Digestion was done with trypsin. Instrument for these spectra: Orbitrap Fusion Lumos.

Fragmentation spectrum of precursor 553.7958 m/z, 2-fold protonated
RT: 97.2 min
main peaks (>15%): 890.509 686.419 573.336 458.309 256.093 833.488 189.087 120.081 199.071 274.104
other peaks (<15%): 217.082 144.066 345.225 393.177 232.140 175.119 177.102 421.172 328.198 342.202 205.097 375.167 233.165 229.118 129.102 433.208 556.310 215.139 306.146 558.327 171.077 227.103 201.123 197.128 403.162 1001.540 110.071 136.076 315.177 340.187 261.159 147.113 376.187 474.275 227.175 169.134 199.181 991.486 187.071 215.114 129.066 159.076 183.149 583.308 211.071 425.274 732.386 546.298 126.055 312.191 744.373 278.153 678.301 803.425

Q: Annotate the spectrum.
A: 175.119 y1 | 433.208 y3 | 474.275 b4 | 573.336 b5 | 803.425 b7 | 556.310 b5-17 | 120.081 imm(F)

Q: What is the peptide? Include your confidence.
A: KTPFVTEER
Conf.: 90%
Competing matches: none

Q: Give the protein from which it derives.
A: Uncharacterized protein (g.8372, A0A1B6FKR6, Cuerna arida), residues 97 to 105.

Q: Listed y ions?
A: y1 and y3.